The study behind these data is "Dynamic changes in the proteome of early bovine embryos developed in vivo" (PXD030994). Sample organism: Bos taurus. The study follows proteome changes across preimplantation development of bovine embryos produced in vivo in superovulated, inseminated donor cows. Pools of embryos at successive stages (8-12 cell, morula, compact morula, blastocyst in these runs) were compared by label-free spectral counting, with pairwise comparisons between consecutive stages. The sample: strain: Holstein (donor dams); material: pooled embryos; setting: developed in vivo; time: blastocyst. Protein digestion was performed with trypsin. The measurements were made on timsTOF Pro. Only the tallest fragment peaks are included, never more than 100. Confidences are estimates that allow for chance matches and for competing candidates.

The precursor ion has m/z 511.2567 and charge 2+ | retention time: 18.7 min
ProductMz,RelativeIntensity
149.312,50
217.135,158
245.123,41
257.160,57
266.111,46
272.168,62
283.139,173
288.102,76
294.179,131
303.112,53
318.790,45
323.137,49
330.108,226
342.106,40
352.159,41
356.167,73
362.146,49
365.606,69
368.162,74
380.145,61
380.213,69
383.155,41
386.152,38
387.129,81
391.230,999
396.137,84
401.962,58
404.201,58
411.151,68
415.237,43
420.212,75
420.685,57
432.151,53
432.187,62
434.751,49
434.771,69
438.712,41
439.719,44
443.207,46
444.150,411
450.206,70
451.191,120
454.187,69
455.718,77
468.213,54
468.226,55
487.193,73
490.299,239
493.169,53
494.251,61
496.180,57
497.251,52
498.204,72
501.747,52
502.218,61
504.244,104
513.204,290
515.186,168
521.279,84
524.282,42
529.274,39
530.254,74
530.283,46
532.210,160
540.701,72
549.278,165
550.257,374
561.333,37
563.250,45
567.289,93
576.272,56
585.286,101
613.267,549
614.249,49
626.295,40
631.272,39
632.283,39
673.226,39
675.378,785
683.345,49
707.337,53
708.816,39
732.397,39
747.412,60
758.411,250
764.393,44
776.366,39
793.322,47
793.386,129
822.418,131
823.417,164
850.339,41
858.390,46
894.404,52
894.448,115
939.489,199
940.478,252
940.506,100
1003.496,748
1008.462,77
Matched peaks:
b3-CH4SO: 283.139
y2: 294.179
b3-NH3: 330.108
b4-H2O: 386.152
b4-NH3: 387.129
y3: 391.230
y9-NH3^2: 438.712
b5-NH3: 444.150
y4: 490.299
b6-NH3: 515.186
b6: 532.210
y5: 561.333
b7-CH4SO: 567.289
b7-H2O: 613.267
b7-NH3: 614.249
b7: 631.272
y7: 675.378
y8-CH4SO: 758.411
y8: 822.418
b9-NH3: 858.390
Call: QAM[Oxidation]GGAVPFK (99%)
Modified residues: oxidation on M3
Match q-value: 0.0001
Source protein: Phosphoserine phosphatase (PSPH, Q2KHU0)
Residues: 50-59
Taxon: Bos taurus
Neutral mass: 1020.499 Da
Order taken from the database: Q1-A2, F9-K10